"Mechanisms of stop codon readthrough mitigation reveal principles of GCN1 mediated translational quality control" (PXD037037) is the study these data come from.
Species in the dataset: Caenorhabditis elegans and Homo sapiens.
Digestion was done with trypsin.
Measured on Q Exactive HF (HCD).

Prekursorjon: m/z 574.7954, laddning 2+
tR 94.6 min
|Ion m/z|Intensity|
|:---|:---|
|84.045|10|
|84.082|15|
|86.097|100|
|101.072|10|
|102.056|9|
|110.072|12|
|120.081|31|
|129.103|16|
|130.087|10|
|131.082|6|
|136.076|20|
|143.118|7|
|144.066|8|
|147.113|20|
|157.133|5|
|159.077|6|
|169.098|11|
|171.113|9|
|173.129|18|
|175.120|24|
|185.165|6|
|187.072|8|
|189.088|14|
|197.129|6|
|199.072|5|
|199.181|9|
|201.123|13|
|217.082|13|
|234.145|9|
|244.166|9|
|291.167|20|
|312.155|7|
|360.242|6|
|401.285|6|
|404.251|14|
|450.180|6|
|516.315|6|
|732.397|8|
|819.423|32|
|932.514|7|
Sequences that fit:
#1 DTISTDDILR [very high]
Modifications: none; Elemental formula: C47H81N13O20; Error: +3.6 ppm; Intensity explained: 46%; Bonds covered: 6 of 9; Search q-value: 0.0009; Protein: Vacuolar-sorting protein SNF8 (vps-22, Q18258); Location: 139-148; Measured neutral mass: 1147.576 Da; Order not fixed by the main ion series: D1-T2, T5-D6
What each peak is:
mz,ion
86.097,Imm-L/I
173.129,internal IS-28
175.120,y1
189.088,a2
199.072,b2-18
201.123,internal IS
217.082,b2
312.155,b3-18
401.285,y3
516.315,y4
732.397,y6
819.423,y7
932.514,y8